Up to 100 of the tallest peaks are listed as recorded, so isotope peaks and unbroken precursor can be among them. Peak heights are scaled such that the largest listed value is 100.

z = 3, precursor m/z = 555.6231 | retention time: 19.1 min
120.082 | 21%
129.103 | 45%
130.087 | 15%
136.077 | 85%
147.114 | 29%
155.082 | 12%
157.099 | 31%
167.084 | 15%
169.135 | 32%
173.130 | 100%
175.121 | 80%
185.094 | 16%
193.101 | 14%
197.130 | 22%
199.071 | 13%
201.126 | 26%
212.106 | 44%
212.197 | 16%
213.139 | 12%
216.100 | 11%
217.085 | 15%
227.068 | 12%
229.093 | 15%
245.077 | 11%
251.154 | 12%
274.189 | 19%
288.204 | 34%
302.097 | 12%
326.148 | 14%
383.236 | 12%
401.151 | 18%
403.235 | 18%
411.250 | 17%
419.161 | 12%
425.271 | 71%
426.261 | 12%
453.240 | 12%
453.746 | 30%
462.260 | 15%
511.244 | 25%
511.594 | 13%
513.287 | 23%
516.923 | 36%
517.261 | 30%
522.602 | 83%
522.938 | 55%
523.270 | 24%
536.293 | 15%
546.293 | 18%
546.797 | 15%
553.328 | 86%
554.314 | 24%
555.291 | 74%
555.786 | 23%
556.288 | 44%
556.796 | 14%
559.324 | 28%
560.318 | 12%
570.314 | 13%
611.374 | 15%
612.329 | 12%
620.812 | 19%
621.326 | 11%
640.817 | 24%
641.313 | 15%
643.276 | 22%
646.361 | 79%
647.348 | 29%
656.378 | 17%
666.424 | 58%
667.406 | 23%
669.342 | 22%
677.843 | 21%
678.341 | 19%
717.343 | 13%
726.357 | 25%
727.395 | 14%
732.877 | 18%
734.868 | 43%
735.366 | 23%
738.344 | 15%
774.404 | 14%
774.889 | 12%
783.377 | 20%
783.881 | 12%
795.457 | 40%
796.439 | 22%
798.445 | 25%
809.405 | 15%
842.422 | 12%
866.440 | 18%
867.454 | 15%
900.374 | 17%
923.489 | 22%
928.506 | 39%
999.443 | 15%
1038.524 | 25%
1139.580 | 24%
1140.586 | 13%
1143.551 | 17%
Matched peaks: 175.121: y1 +R; 288.204: y2 +I; 425.271: y3 +H; 213.139: y3(2+); 553.328: y4 +Q; 795.457: y6 +EL; 923.489: y7 +Q; 462.260: y7(2+); 1038.524: y8 +D; 1139.580: y9 +T; 620.812: y10(2+) +T; 677.843: y11(2+) +N; 734.868: y12(2+) +N; 783.377: y13(2+) +P; 197.130: b2 +VP; 999.443: b9; 536.293: y4-NH3; 453.746: y7-NH3(2+); 669.342: y11-NH3(2+); 726.357: y12-NH3(2+); 774.889: y13-NH3(2+); 169.135: a2; 326.148: internal-PNN; 643.276: internal-PNNTTD; 678.341: y11(2+) isotope; 735.366: y12(2+) isotope; 783.881: y13(2+) isotope; 1140.586: y9 isotope
Interpretation: VPNNTTDQELQHIR (0.99)
Mods: none; Precursor mass error: +11.8 ppm; Intensity explained: 31%; From protein: Eukaryotic translation initiation factor 6 (EIF6, P56537); Residues: 72-85; Neutral mass: 1663.847 Da

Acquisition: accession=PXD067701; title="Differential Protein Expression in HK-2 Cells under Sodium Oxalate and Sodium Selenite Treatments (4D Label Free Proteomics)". The sample is from Homo sapiens. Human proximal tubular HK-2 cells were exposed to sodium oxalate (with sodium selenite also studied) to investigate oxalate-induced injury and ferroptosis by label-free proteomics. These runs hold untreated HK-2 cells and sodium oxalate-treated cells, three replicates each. The sample: strain: HK-2; material: cells. The digestion used trypsin. Run on Q Exactive, fragmented with HCD.